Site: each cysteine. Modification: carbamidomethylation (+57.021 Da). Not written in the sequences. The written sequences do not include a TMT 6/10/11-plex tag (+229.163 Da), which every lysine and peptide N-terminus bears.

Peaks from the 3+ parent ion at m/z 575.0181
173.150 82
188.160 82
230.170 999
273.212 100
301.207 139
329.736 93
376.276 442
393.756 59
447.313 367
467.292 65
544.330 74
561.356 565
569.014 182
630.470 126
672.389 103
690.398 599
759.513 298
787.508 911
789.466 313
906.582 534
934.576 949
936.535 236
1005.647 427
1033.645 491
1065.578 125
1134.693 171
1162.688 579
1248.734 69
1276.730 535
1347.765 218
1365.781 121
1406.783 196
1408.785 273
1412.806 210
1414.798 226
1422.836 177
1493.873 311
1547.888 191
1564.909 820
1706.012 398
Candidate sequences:
#1 AKEFVENAK: almost certain
Mods: only the fixed ones
Molecular formula: C70[13C]12H134N15[15N]3O21
Calculated monoisotopic mass: 1722.0285 Da
Explained intensity: 76%
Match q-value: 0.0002
Source protein: UPF0337 protein SAV0840 (SAV0840, Q99VG5)
Residues: 40-48
Species: Staphylococcus aureus
Observed mass: 1722.032 Da
Order taken from the database: none
Identified fragments: 230.170: intact tag; 273.212: a1; 301.207: b1; 329.736: b2++; 376.276: y1; 447.313: y2; 544.330: y3-NH3; 561.356: y3; 569.014: precursor-H2O+++; 630.470: a2; 672.389: y4-H2O; 690.398: y4; 759.513: a3; 787.508: b3; 789.466: y5; 906.582: a4; 934.576: b4; 936.535: y6; 1005.647: a5; 1033.645: b5; 1065.578: y7; 1134.693: a6; 1162.688: b6; 1248.734: a7; 1276.730: b7; 1347.765: b8; 1422.836: y8

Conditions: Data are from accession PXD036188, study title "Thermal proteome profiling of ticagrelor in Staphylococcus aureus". Source organism: Staphylococcus aureus. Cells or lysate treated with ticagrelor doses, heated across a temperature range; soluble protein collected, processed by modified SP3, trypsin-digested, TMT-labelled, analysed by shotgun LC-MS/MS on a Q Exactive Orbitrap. Experimental condition: tmt mix: ticagrelor doses and temperatures (2D thermal proteome profiling). The peptides come from proteins digested with trypsin. The peptides were measured on Q Exactive.